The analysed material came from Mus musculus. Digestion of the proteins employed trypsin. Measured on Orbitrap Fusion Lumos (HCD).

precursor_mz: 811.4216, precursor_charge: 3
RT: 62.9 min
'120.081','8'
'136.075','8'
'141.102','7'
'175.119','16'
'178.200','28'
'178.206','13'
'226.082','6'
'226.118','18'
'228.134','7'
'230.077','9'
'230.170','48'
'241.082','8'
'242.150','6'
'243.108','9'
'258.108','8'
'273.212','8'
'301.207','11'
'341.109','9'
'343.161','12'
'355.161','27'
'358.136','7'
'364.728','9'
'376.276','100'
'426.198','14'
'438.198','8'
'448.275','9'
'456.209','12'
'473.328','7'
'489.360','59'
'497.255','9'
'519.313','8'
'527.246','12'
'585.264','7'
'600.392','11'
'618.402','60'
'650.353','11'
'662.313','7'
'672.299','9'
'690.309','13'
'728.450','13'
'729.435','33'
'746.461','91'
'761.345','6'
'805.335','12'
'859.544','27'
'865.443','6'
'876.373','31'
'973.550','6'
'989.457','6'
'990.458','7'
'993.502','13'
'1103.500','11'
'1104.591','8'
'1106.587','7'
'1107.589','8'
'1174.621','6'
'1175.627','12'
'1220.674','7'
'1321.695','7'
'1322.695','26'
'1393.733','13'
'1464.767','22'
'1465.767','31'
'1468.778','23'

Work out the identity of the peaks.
[(376.28, "y1 +K(+229.16)"), (489.36, "y2 +I"), (618.40, "y3 +E"), (746.46, "y4 +Q"), (859.54, "y5 +I"), (426.20, "b4"), (527.25, "b5 +T"), (690.31, "b6 +Y"), (761.35, "b7 +A"), (876.37, "b8 +D"), (989.46, "b9 +I"), (1103.50, "b11 +GG"), (600.39, "y3-H2O"), (728.45, "y4-H2O"), (729.44, "y4-NH3"), (364.73, "y4-H2O²⁺"), (672.30, "b6-H2O"), (141.10, "a2"), (662.31, "a6"), (226.12, "int. PQ"), (228.13, "int. IGG"), (230.08, "int. DN"), (242.15, "int. QI"), (243.11, "int. NQ"), (258.11, "int. QE"), (343.16, "int. LDN"), (355.16, "int. PQE"), (358.14, "int. DNQ"), (456.21, "int. PQET"), (136.08, "Imm-Y"), (230.17, "tag ion"), (990.46, "b9+i")]

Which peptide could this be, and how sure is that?
#1 APQETYADIGGLDNQIQEIK(+229.16), 99%

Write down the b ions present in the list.
b4, b5, b6, b7, b8, b9 and b11.